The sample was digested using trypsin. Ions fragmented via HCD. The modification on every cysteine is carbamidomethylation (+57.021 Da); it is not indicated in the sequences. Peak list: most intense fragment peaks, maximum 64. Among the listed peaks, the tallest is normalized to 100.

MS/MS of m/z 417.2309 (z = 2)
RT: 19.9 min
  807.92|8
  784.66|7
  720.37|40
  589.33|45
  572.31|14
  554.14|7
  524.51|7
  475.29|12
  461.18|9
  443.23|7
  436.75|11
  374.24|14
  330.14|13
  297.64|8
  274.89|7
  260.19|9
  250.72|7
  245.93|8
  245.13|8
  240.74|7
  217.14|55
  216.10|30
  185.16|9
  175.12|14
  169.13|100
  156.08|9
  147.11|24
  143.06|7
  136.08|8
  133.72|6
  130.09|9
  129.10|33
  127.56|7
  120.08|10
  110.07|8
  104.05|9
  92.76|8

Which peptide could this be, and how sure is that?
LMNTNIK
Conf.: 99%
Other possibilities: none in contention

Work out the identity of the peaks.
m/z 217.14: a2
m/z 589.33: y5
m/z 720.37: y6
m/z 129.10: y1-H2O
m/z 216.10: int(NT)
m/z 147.11: y1
m/z 374.24: y3
m/z 330.14: int(NTN)
m/z 475.29: y4
m/z 130.09: y1-NH3
m/z 260.19: y2
m/z 461.18: int(MNTN)
m/z 104.05: imm. M
m/z 245.13: b2

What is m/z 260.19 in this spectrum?
The ion y2 gives the peak at m/z 260.19; it corresponds to the last 2 residues (IK), charge 1+.

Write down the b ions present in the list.
b2.

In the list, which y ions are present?
y1, y2, y3, y4, y5 and y6.

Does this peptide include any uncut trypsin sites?
Zero missed sites.